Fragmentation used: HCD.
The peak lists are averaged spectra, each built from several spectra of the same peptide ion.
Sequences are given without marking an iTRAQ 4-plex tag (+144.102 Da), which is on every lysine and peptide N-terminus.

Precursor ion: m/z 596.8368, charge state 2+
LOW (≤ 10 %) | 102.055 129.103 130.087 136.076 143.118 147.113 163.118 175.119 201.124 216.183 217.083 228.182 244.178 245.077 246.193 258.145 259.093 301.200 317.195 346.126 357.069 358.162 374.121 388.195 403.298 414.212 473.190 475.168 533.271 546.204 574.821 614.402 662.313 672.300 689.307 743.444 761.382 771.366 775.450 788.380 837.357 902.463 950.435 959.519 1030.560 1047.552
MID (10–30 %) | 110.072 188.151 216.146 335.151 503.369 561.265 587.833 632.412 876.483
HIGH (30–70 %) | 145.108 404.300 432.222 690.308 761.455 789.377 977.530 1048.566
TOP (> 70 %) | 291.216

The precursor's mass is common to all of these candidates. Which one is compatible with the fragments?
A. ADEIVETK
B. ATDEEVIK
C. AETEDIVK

B. Number of matched b and y ions: 4 for A, 14 for B and 6 for C.

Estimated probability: 99%
Marked peaks: 291.22 y(1), 432.22 b(3), 404.30 y(2), 690.31 b(5), 789.38 b(6), 761.46 y(5), 977.53 y(7), 145.11 cleaved tag, 587.83 precursor-H2O++, 503.37 y(3), 561.27 b(4), 188.15 a(1), 216.15 b(1), 632.41 y(4), 876.48 y(6), 902.46 b(7), 743.44 y(5)-H2O, 317.20 b(2), 662.31 a(5), 374.12 internal-DEE, 475.17 internal-TDEE, 614.40 y(4)-H2O, 102.06 immonium E, 761.38 a(6), 414.21 b(3)-H2O, 259.09 internal-EE, 533.27 a(4), 771.37 b(6)-H2O, 245.08 internal-DE, 217.08 internal-TD, 358.16 internal-EEV, 959.52 y(7)-H2O, 672.30 b(5)-H2O, 346.13 internal-TDE, 473.19 internal-DEEV